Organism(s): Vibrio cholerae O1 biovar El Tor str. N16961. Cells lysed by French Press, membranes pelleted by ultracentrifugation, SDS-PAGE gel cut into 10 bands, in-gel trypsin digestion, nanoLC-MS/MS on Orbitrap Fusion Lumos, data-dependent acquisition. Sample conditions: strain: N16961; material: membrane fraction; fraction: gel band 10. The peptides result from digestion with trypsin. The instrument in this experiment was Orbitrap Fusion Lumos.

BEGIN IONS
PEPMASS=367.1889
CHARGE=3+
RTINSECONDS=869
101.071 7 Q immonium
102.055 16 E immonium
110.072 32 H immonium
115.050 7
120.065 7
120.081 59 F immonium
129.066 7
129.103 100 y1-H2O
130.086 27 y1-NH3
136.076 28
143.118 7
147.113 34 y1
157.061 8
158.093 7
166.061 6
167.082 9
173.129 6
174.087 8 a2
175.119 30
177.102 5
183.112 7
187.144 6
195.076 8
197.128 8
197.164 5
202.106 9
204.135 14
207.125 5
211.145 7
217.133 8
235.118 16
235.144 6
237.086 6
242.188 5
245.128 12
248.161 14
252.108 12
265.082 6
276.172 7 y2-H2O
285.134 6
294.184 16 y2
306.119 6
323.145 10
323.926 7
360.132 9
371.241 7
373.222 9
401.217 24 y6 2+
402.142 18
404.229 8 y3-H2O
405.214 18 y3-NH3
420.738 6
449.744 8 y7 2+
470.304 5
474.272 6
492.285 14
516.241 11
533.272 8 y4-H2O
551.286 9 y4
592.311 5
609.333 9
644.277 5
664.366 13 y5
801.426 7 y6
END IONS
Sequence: NSPHLEQFK
Match confidence: 0.99
Formula: C49H74N14O15; Backbone bonds with an ion: 6 of 8; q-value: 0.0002; Protein: Chaperone protein HtpG (htpG, P22359); Position in protein: 451-459; Observed mass: 1098.545 Da